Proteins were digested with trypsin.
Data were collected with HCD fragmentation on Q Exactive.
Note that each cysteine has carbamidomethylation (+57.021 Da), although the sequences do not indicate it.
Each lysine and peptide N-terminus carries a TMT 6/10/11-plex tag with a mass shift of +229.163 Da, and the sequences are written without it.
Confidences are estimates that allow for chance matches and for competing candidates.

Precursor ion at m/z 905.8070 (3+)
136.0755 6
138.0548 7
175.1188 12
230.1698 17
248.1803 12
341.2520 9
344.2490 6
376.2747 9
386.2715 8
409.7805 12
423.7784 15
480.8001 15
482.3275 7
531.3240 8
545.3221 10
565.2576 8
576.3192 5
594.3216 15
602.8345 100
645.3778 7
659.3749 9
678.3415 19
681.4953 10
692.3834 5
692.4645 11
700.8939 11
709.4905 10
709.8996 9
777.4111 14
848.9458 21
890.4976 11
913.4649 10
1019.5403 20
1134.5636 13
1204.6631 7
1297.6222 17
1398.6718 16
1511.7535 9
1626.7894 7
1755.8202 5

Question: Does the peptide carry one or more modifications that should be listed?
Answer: No, nothing to report.

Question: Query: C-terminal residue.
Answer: Arginine, R.

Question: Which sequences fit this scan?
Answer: RIPIHNEDITYDELVLMMQR (0.99)

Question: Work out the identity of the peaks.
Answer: Y immonium = 136.0755, y1 = 175.1188, cleaved tag = 230.1698, b1 = 386.2715, b5^2 = 423.7784, b6^2 = 480.8001, b2-NH3 = 482.3275, b7^2 = 545.3221, y4 = 565.2576, b8-NH3^2 = 594.3216, b8^2 = 602.8345, b9^2 = 659.3749, y5 = 678.3415, a4 = 681.4953, b4-NH3 = 692.4645, b10-H2O^2 = 700.8939, b4 = 709.4905, b10^2 = 709.8996, y6 = 777.4111, b12^2 = 848.9458, y7 = 890.4976, b13^2 = 913.4649, y8 = 1019.5403, y9 = 1134.5636, b8 = 1204.6631, y10 = 1297.6222, y11 = 1398.6718, y12 = 1511.7535, y13 = 1626.7894, y14 = 1755.8202